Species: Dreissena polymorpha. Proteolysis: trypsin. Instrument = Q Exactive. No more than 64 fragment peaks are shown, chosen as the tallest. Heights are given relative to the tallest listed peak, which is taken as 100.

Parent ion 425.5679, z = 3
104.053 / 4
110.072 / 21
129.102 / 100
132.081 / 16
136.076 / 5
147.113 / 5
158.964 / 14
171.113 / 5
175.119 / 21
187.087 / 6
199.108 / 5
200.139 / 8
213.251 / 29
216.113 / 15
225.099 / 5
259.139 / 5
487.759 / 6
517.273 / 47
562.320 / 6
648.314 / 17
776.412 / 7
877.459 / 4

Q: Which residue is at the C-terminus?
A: R (arginine).

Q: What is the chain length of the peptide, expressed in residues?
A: Residues: 12.

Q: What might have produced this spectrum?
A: AKTPTKMPTGSR (98%)

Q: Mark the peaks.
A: 104.05 -> Imm-M | 175.12 -> y1 | 200.14 -> b2 | 259.14 -> y5++ | 487.76 -> y9++ | 517.27 -> y5 | 648.31 -> y6 | 776.41 -> y7 | 877.46 -> y8

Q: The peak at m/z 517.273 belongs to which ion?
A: Peak m/z 517.273 -> y5: the last 5 residues (PTGSR), charge 1+.

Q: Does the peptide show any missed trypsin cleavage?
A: n = 2; after K2 and K6.

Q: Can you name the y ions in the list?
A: y1, y5, y6, y7, y8 and y9.